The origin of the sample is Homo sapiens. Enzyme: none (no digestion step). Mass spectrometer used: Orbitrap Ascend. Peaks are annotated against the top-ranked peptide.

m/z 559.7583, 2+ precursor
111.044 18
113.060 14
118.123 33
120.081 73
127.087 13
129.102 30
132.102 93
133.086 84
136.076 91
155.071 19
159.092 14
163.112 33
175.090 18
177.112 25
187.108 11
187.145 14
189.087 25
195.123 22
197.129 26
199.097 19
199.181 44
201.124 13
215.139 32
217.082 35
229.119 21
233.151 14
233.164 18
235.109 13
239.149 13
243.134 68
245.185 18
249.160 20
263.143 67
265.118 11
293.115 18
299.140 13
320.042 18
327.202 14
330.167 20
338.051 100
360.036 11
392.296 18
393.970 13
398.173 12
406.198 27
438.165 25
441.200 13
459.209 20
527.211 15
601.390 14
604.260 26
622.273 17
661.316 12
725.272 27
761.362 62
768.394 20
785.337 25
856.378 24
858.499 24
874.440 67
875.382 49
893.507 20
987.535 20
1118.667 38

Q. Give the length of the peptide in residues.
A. Length: 9 residues.

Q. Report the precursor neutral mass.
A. From (m/z − 1.00728) × 2 we get 1117.502 Da.

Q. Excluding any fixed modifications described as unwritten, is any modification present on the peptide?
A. No, none.

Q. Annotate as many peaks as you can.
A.
- y1, 132.102
- y2, 263.143
- b2, 217.082
- b3, 330.167
- b4, 459.209
- b5, 622.273
- b6, 785.337
- b7, 856.378
- b4-H2O, 441.200
- b5-H2O, 604.260
- a2, 189.087
- internal YYA, 398.173
- internal IEY, 406.198
- internal EYYA, 527.211
- imm(Y), 136.076

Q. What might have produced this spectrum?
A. SEIEYYAML
Probability correct: 0.99

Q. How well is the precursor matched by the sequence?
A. Using the theoretical m/z of 559.7574, one obtains an error of +1.7 ppm.

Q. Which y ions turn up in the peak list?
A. y1 and y2.